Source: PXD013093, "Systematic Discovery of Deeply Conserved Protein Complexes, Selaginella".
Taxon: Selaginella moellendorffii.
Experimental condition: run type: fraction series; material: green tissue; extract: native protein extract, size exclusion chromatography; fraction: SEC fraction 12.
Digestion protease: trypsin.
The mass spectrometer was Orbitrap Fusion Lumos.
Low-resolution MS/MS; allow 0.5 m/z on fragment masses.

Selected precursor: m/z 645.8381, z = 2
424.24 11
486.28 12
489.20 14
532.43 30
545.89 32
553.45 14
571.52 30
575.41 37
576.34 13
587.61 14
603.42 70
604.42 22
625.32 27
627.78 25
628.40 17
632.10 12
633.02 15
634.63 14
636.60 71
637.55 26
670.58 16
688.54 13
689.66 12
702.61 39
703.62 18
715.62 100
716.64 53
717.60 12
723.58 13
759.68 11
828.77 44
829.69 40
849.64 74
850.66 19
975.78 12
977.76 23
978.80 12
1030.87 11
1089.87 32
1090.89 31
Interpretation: EALQFVADLER
Probability: 0.99
Other possibilities: none close
PTMs: none | Elemental formula: C57H91N15O19 | Monoisotopic mass: 1289.6616 Da | Matched intensity: 44% | Backbone bonds with an ion: 6 of 10 | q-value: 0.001 | Precursor neutral mass: 1289.662 Da | Residues whose order the peaks leave open: E1-A2, D8-R11
Explained peaks: 532.43 -> y4, 545.89 -> y9++, 571.52 -> b5-H2O, 603.42 -> y5, 604.42 -> y5 13C, 636.60 -> prec-H2O++, 670.58 -> b6-H2O, 688.54 -> b6, 702.61 -> y6, 703.62 -> y6 13C, 759.68 -> b7, 849.64 -> y7, 850.66 -> y7 13C, 977.76 -> y8, 978.80 -> y8 13C